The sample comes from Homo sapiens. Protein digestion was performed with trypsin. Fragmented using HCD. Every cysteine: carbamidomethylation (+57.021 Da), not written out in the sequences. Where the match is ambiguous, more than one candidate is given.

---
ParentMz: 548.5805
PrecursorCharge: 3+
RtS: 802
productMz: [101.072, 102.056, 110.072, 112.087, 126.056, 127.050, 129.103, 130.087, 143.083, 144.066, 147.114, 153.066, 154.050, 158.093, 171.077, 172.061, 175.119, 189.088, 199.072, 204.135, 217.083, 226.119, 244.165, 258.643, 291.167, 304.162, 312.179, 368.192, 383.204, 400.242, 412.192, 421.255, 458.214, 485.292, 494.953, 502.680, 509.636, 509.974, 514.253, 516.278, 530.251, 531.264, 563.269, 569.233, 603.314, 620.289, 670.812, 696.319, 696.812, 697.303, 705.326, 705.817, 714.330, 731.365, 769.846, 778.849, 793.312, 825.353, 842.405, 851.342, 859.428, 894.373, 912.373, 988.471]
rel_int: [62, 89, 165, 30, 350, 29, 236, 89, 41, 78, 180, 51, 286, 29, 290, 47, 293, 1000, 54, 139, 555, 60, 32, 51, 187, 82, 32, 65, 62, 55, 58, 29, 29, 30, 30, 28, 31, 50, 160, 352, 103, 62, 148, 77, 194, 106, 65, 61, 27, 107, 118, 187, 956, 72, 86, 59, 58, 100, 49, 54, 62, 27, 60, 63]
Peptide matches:
1) SESTNHEQQSPQSGK, almost certain, 99%
Calculated monoisotopic mass: 1642.7183 Da
Error: +0.8 ppm
Matched intensity: 64%
Cleavages seen: 13 of 14
From protein: Ubiquitin carboxyl-terminal hydrolase 8 (USP8, P40818)
Neutral mass: 1642.720 Da
Order not shown by the fragments: P11-Q12
Identified fragments:
* 189.088 = a2
* 714.330 = y13 2+
* 217.083 = b2
* 516.278 = y5
* 129.103 = y1-H2O
* 603.314 = y6
* 705.817 = y13-NH3 2+
* 291.167 = y3
* 147.114 = y1
* 110.072 = Imm-H
* 563.269 = y10 2+
* 204.135 = y2
* 705.326 = y13-H2O 2+
* 620.289 = y11 2+
* 102.056 = Imm-E
* 130.087 = y1-NH3
* 769.846 = y14-H2O 2+
* 731.365 = y7
* 670.812 = y12 2+
* 988.471 = y9
* 101.072 = Imm-Q
* 859.428 = y8
* 226.119 = internal PQ
* 778.849 = y14 2+
* 199.072 = b2-H2O
* 258.643 = y5 2+
* 842.405 = y8-NH3